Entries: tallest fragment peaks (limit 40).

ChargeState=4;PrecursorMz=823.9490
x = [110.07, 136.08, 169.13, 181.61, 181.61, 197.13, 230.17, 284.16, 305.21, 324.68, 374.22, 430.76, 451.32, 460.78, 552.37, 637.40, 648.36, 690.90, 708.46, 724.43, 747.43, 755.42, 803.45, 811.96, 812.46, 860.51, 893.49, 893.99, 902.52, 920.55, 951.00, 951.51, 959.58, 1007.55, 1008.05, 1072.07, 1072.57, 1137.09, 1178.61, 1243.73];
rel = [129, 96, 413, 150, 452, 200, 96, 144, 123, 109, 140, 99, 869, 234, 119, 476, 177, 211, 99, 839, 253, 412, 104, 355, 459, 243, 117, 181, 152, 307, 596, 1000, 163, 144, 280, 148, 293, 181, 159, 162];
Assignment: (tmtpro)-SQQVIVQGVHELYDLEETPVSWK(tmtpro) - 99%
PTMs: a TMTpro tag on the N-terminus and a TMTpro tag on K23
Theoretical neutral mass: 3291.7636 Da
Error: +1.0 ppm
Intensity explained: 84%
Residues the ladder does not order: S1-Q3, Q7-V9, E17-T18, P19-V20
Explained peaks:
  451.32 y1+
  637.40 y2+
  724.43 y3+
  920.55 y5+
  460.78 y5++
  648.36 b3+
  747.43 b4+
  860.51 b5+
  959.58 b6+
  1243.73 b9+
  690.90 b10++
  755.42 b11++
  811.96 b12++
  893.49 b13++
  951.00 b14++
  1007.55 b15++
  1072.07 b16++
  1178.61 b18-NH3++
  169.13 internal PV-CO
  197.13 internal PV
  284.16 internal PVS
  110.07 Imm-H
  136.08 Imm-Y
  305.21 tag ion
  812.46 b12++ isotope
  893.99 b13++ isotope
  951.51 b14++ isotope
  1008.05 b15++ isotope
  1072.57 b16++ isotope

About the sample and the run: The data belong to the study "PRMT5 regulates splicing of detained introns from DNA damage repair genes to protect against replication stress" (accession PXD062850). The origin of the sample is Homo sapiens. The study asks why Merkel cell carcinoma cells are sensitive to PRMT5 inhibition. Cells were treated with a PRMT5 inhibitor for 4, 8 or 12 days and profiled by multiplexed TMT proteomics, alongside CRISPR screening and transcriptome analysis of detained intron splicing. Sample details: material: Merkel cell carcinoma cells. Peptides were produced with trypsin as the protease. Which instrument and fragmentation? Orbitrap Eclipse and HCD.